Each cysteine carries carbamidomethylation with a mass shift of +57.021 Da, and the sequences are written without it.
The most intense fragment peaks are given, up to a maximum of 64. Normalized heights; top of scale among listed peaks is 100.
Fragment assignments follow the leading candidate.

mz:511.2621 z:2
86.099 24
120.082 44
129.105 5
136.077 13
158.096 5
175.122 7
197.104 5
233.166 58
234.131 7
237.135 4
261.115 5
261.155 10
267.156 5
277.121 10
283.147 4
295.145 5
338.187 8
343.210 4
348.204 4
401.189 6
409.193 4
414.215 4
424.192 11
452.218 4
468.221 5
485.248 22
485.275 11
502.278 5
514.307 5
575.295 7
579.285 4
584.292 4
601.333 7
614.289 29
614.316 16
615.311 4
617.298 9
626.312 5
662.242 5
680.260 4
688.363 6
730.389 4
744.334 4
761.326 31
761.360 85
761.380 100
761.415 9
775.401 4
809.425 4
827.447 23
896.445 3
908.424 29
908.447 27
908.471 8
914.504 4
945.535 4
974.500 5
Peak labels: {"y1": 175.12, "y2": 338.19, "y3": 485.25, "y4": 614.29, "y5": 761.36, "y6": 908.42, "b2": 261.16, "y3-NH3": 468.22, "y5-NH3": 744.33, "a2": 233.17, "internal FF": 295.15, "imm(L/I)": 86.10, "imm(F)": 120.08, "imm(Y)": 136.08}
Peptide: LFFEFYR
Confidence: very strong
Close rivals: n/a
Mods: none
Molecular formula: C53H68N10O11
Calculated mass: 1020.5069 Da
Protein: DNA (cytosine-5)-methyltransferase 3A (DNMT3A, Q9Y6K1)
Location: 730-736

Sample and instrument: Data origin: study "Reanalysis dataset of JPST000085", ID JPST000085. The sample material stems from Homo sapiens. The sample: strain: 585A1 induced pluripotent stem cell line; material: cells. The proteins underwent trypsin digestion. Mass spectrometer: TripleTOF 5600.